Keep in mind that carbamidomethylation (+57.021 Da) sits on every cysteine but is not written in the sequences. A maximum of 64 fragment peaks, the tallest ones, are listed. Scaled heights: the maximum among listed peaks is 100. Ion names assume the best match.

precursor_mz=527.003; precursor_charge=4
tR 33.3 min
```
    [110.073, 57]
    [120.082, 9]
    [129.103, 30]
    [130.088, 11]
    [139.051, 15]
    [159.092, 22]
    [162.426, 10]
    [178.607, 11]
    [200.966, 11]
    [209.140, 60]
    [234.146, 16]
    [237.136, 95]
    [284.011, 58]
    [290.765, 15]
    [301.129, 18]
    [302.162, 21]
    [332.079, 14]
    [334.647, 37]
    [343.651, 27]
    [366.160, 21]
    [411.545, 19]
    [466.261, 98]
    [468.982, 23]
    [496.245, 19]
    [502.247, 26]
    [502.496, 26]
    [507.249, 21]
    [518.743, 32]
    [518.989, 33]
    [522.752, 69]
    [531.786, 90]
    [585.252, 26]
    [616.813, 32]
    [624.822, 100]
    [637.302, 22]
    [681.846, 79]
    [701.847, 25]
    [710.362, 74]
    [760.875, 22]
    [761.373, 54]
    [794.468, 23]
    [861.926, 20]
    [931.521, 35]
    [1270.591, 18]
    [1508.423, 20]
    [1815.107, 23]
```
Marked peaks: y2 = 234.146, y6 = 794.468, y7 = 931.521, y7++ = 466.261, y8++ = 531.786, y9++ = 624.822, y10++ = 681.846, y11++ = 710.362, y12++ = 760.875, b2 = 237.136, b5 = 585.252, b6++ = 343.651, y1-H2O = 129.103, y1-NH3 = 130.088, y4-H2O = 507.249, y11-NH3++ = 701.847, b3-H2O = 366.160, b6-H2O++ = 334.647, a2 = 209.140, p-NH3++++ = 522.752, internal NW = 301.129, H immonium = 110.073, W immonium = 159.092
Match: HVM(+15.99)SNTGNWMHIRYQSK, very strong
Modifications: oxidation on M3; Formula: C90H137N29O26S2; Theoretical neutral mass: 2103.9731 Da; Bond coverage: 9 of 16; Source protein: Nucleoporin NUP35 (NUP35, Q8NFH5); Protein's organism: Homo sapiens

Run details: Derived from Homo sapiens. The enzyme used for digestion was trypsin. Fragmentation: HCD.